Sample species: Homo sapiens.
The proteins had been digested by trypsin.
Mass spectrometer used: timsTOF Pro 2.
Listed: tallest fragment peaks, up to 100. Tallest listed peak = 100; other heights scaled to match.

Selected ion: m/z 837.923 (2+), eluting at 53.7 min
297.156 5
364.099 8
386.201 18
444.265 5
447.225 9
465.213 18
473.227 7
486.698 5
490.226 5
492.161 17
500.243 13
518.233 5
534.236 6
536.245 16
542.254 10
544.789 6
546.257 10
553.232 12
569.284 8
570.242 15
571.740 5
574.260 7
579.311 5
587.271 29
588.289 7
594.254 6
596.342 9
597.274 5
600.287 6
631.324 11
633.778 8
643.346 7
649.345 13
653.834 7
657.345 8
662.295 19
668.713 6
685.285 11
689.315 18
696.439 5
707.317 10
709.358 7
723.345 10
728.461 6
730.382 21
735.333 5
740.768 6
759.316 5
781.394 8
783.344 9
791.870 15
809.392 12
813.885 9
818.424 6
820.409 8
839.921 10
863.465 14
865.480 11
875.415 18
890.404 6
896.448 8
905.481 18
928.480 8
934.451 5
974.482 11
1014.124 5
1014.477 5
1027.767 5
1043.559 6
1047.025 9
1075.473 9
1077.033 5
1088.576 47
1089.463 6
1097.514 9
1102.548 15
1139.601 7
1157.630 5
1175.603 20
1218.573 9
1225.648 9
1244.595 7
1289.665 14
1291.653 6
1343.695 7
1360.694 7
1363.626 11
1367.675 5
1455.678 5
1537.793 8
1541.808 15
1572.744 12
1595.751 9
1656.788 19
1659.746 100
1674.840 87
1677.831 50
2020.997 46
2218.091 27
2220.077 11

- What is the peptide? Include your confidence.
  * NTVANSPQTLLAGM[Oxidation]NK, probability 99%

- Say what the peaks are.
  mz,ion
1674.84,p+
1088.58,y10+
587.27,b6+
730.38,y14++
1175.60,y11+
386.20,b4+
465.21,y4+
536.25,y5+
570.24,b6-NH3+
863.47,y8+
1289.67,y12+
649.35,y6+
500.24,b5+
974.48,y9-NH3+
1225.65,y12-CH4SO+
1360.69,y13+
1139.60,b11+
544.79,y10++
297.16,b3-H2O+
579.31,y11-H2O++

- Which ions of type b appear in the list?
  b4, b5, b6 and b11.

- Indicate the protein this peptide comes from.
  ATP-binding cassette sub-family E member 1 (ABCE1, P61221), residues 542 to 557.

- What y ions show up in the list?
  y4, y5, y6, y8, y10, y11, y12, y13 and y14.